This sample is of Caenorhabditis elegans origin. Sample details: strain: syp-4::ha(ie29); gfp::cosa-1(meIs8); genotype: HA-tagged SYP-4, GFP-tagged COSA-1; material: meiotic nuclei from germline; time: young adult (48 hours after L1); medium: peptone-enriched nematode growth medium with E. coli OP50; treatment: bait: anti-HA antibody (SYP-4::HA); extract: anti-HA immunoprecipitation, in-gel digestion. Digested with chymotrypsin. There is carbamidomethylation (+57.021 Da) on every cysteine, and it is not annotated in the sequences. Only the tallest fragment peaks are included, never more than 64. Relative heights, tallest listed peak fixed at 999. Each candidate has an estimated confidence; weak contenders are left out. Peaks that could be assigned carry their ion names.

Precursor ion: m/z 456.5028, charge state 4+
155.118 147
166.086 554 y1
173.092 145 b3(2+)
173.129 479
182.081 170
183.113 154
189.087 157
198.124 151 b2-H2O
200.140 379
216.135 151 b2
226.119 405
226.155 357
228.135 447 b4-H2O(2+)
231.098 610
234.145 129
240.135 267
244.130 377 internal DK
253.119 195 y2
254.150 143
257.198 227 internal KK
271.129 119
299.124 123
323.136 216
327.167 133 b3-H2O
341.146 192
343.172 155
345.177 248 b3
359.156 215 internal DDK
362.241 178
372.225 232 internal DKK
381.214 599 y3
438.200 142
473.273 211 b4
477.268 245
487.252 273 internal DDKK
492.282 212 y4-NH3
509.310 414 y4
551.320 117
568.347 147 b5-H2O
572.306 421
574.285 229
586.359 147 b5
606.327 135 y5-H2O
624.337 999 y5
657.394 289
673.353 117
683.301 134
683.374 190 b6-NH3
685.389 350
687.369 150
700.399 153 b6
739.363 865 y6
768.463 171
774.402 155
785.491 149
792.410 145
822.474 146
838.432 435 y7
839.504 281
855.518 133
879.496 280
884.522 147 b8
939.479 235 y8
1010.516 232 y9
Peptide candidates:
  KSEKINLATVDDKKSF, firm
Mass error: -0.8 ppm
Species: Caenorhabditis elegans